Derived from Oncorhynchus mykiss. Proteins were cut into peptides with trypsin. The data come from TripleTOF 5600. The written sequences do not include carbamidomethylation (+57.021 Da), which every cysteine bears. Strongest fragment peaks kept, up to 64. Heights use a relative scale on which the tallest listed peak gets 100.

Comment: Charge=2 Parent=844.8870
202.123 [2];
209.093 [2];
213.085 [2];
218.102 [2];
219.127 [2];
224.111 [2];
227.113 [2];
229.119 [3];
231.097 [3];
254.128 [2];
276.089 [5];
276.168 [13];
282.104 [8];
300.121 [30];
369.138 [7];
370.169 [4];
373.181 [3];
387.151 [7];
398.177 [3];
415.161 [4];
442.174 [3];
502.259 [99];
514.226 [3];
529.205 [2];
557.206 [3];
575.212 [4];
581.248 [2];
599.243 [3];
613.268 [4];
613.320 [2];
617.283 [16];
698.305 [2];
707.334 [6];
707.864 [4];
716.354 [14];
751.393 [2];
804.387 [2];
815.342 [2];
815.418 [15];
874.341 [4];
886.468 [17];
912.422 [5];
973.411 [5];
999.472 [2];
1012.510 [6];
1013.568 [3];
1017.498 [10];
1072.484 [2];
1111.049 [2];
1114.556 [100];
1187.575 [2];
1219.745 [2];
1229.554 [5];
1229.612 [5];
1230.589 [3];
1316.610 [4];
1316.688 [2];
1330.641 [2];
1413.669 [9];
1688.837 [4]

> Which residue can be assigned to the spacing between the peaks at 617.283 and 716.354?
A difference of 99.071 is observed; it matches valine (V), residue mass 99.068.

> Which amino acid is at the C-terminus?
Arginine, symbol R.

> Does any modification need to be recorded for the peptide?
No.

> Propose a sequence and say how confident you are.
MGSPSDPMAVVDPETR - 99%

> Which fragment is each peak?
internal DP = 213.085, internal ET = 231.097, y2 = 276.168, internal PSD = 300.121, internal SPSD = 387.151, internal DPMA = 415.161, b5-H2O = 442.174, y4 = 502.259, b6-H2O = 557.206, b6 = 575.212, y5 = 617.283, y13++ = 707.334, y6 = 716.354, y7 = 815.418, b9 = 874.341, y8 = 886.468, b10 = 973.411, y9 = 1017.498, b11 = 1072.484, y10 = 1114.556, y12 = 1316.610, y13 = 1413.669

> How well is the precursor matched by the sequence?
Compared with the calculated m/z (844.8846), the error amounts to +2.9 ppm.